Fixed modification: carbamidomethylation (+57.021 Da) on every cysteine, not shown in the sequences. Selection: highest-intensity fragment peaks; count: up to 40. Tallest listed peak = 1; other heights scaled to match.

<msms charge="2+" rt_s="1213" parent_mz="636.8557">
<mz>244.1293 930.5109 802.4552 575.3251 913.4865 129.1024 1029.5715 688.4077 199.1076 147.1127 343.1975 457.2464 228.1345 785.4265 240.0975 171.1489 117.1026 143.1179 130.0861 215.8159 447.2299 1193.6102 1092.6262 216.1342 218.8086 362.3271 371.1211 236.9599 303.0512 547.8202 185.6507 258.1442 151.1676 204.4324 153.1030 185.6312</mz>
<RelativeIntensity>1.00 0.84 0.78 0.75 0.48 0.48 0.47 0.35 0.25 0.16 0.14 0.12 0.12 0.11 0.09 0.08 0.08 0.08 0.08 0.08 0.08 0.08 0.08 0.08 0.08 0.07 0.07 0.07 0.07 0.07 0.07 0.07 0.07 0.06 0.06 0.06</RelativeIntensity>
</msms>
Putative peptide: SGVVQNIGQRSK
Confidence: firm, 99%
Mods: none | Elemental formula: C52H93N19O18 | Theoretical neutral mass: 1271.6946 Da | Mass error: +1.8 ppm | Matched intensity: 77% | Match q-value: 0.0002 | Neutral mass: 1271.697 Da | Residues whose order the peaks leave open: S1-V3, G8-S11
Labelled peaks: 129.1024 y1-H2O | 130.0861 y1-NH3 | 147.1127 y1 | 216.1342 a3 | 228.1345 internal VQ | 244.1293 b3 | 343.1975 b4 | 457.2464 y8-NH3++ | 575.3251 y5 | 688.4077 y6 | 785.4265 y7-NH3 | 802.4552 y7 | 913.4865 y8-NH3 | 930.5109 y8 | 1029.5715 y9

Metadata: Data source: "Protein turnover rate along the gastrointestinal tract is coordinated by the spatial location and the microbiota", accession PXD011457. This one is from Mus musculus. Recorded for this sample: fraction: SAX fraction pH 11. For digestion, trypsin was used. The fragmentation method was HCD.